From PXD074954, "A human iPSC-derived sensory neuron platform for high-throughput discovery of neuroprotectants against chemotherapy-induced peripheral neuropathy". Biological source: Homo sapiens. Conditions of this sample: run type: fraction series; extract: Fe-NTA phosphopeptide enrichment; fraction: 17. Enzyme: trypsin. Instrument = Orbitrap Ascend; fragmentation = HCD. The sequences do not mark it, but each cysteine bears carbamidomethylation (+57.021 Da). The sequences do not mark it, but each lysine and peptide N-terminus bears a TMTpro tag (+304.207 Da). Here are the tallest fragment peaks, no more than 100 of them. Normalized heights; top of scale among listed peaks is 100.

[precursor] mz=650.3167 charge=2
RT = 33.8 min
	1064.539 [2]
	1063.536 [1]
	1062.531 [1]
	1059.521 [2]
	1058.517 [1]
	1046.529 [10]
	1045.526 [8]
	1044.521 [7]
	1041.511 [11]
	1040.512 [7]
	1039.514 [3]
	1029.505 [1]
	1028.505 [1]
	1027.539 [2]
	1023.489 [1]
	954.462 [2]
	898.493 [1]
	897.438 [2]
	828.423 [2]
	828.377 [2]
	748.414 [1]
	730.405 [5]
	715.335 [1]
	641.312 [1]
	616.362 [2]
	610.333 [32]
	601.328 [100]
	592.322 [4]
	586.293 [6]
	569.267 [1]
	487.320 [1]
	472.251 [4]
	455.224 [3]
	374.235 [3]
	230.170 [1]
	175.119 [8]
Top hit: S[Phospho]LENPAER
Certainty: confident, 99%
Alternative assignments: nothing close
Share of listed intensity explained: 58%
Cleavages seen: 5 of 7
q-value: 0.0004
Protein match: Tax1-binding protein 1 (TAX1BP1, Q86VP1)
Residues: 593-600
Protein's organism: Homo sapiens
Residues the ladder does not order: P5-E7
Assigned peaks:
- y1+, 175.12
- y4-NH3+, 455.22
- y4+, 472.25
- b2-H3PO4+, 487.32
- y5-NH3+, 569.27
- y5+, 586.29
- precursor-H3PO4++, 601.33
- b3-H3PO4+, 616.36
- precursor-H2O++, 641.31
- y6+, 715.34
- b4-H3PO4+, 730.41
- b4+, 828.38
- y7+, 828.42
- b6-H3PO4+, 898.49
- b7-H3PO4+, 1027.54